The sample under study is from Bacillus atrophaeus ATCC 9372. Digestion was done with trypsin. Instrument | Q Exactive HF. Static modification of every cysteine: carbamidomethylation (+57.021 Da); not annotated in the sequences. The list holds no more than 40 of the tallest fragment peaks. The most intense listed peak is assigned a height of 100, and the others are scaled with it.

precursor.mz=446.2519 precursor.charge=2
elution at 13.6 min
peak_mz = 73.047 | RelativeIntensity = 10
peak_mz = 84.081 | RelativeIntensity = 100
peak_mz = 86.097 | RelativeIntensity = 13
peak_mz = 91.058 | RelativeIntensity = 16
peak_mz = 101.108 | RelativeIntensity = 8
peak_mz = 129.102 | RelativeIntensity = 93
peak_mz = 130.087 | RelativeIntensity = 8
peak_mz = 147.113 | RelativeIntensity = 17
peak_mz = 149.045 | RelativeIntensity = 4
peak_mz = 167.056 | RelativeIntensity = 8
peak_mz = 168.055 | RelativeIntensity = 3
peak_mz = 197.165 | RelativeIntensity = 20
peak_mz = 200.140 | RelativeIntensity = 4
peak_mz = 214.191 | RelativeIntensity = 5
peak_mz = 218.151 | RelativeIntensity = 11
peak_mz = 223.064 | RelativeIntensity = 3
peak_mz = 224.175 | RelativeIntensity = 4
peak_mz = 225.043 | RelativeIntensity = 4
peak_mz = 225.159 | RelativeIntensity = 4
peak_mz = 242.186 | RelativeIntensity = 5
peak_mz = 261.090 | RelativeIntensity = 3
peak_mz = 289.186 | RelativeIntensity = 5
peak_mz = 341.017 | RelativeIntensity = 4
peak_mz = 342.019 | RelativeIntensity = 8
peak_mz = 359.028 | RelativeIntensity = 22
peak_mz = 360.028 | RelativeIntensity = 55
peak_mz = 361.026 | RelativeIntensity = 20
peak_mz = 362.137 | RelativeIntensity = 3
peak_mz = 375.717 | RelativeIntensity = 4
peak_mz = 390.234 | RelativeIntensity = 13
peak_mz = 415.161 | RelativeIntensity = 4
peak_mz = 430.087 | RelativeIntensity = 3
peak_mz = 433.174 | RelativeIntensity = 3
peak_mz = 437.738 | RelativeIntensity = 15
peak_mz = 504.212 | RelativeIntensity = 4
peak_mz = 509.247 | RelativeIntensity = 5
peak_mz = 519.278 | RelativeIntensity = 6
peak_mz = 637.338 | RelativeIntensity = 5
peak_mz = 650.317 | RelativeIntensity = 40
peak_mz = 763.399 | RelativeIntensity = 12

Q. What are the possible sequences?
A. KIMETAAK
Estimated probability: 99%

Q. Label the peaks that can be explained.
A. 84.08 [imm. K-NH3]; 129.10 [y1-H2O]; 650.32 [y6]; 147.11 [y1]; 437.74 [precursor-NH3++]; 86.10 [imm. L/I]; 390.23 [y4]; 763.40 [y7]; 218.15 [y2]; 130.09 [y1-NH3]; 101.11 [a1]; 519.28 [y5]; 289.19 [y3]; 242.19 [b2]; 214.19 [a2]; 200.14 [y2-H2O]; 225.16 [b2-NH3]; 224.18 [b2-H2O]; 362.14 [internal-MET]; 433.17 [internal-META]

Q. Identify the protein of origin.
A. Aldehyde dehydrogenase (BATR1942_08325, A0ABM5LXD2), residues 251 to 258.

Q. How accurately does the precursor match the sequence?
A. Computed m/z 446.2520, giving -0.3 ppm error.

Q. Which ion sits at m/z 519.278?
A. You are looking at y5 at m/z 519.278, which corresponds to the last 5 residues (ETAAK), charge 1+.

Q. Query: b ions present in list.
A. b2.